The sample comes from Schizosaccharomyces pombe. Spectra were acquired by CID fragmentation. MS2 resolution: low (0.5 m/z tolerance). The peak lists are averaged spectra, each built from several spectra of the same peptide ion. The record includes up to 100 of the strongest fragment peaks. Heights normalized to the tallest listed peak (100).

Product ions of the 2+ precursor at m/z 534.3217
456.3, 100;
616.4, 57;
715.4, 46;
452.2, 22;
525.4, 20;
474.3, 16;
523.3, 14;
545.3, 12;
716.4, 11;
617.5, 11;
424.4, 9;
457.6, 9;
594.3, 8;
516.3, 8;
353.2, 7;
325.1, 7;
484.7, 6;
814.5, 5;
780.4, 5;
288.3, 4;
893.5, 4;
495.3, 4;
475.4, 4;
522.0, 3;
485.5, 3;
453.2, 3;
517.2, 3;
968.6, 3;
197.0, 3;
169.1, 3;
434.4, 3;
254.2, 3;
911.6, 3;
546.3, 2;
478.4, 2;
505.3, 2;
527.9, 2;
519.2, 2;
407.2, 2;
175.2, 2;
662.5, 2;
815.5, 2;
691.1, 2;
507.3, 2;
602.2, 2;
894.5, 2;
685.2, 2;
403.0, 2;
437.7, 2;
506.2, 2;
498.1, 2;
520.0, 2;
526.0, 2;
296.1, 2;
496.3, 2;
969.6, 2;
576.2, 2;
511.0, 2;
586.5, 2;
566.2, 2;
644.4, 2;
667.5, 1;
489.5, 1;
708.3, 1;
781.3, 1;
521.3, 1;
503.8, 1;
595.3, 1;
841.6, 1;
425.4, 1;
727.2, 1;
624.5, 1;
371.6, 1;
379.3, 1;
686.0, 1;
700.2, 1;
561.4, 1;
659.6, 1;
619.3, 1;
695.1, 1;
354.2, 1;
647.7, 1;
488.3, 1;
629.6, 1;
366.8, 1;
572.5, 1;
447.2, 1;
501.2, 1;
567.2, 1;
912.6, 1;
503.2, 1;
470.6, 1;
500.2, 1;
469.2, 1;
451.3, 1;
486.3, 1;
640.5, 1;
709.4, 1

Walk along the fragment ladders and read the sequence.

Since the precursor at m/z 534.3217 has charge 2+, its neutral mass is 1066.629 Da.

Take water plus a proton (19.018) as the start and read the y series from the C-terminus:
y2 288.3: +269.3 = tentatively L/I + R, order unknown
y3 474.3: +186.0 = W
y4 545.3: +71.0 = A
y5 616.4: +71.1 = A
y6 715.4: +99.0 = V
y7 814.5: +99.1 = V
y8 911.6: +97.1 = P
y9 968.6: +57.0 = G
Last y -> MH+ (whole peptide): 99.0 = V

b ladder as read from the N-terminus, with a proton (1.007) as the base:
b(n) 254.2: +253.2 = tentatively P + R, order unknown
b(n) 353.2: +99.0 = V
b(n) 452.2: +99.0 = V
b(n) 523.3: +71.1 = A
b(n) 594.3: +71.0 = A
b(n) 780.4: +186.1 = W
b(n) 893.5: +113.1 = L/I
Between the last b ion and the whole peptide (MH+ - H2O): 156.1 = R

Result: VGPVVAAWLR, 1066.629 Da (calculated). These steps cannot tell L from I.

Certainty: very high
Fragment matches: b3 (254.2), y2 (288.3), b4 (353.2), b4 M+1 (354.2), b5-H2O (434.4), b5 (452.2), b5 M+1 (453.2), y3-H2O or y8^2+ (456.3), y3 (474.3), y3 M+1 (475.4), y9^2+ (484.7), a6 (495.3), b6-H2O (505.3), b6 (523.3), precursor-H2O^2+ (525.4), y4 (545.3), y4 M+1 (546.3), b7 (594.3), b7 M+1 (595.3), y5 (616.4), y5 M+1 (617.5), y6 (715.4), y6 M+1 (716.4), b8 (780.4), b8 M+1 (781.3), y7 (814.5), y7 M+1 (815.5), b9 (893.5), y8 (911.6), y8 M+1 (912.6), y9 (968.6), y9 M+1 (969.6)